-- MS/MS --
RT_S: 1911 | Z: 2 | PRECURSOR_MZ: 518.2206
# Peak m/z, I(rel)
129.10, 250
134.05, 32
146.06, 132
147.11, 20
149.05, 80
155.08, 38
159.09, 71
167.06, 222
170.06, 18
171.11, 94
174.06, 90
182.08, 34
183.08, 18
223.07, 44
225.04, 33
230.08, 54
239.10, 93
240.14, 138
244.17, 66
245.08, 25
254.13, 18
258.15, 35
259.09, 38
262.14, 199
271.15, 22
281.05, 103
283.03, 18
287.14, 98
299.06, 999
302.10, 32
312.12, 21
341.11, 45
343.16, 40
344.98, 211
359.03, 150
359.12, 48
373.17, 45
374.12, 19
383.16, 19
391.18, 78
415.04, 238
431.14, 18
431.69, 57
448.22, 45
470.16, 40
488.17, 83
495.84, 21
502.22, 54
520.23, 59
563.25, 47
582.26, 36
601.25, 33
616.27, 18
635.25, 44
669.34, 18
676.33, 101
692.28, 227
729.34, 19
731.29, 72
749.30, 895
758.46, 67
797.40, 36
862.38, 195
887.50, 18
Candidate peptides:
1) [Acetyl]-MLGGDEEKD | very high, 99%
Elemental formula: C41H66N10O19S
Precursor mass error: +3.9 ppm
Intensity explained: 40%
Cleavages seen: 8 of 8
Protein: Complexin-1 (CPLX1, O14810)
Protein positions: 19-27
Protein's organism: Homo sapiens
Observed mass: 1034.427 Da
Order not shown by the fragments: none
Ions assigned:
134.05,y1
262.14,y2
391.18,y3
520.23,y4
635.25,y5
692.28,y6
749.30,y7
862.38,y8
431.69,y8(2+)
174.06,b1
287.14,b2
373.17,y3-H2O
502.22,y4-H2O
731.29,y7-H2O
146.06,a1
230.08,int. GGD
302.10,int. GDE
343.16,int. LGGD
359.12,int. GGDE
374.12,int. DEE
431.14,int. GDEE

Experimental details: Sample organism: Homo sapiens. Peptides were fragmented with HCD.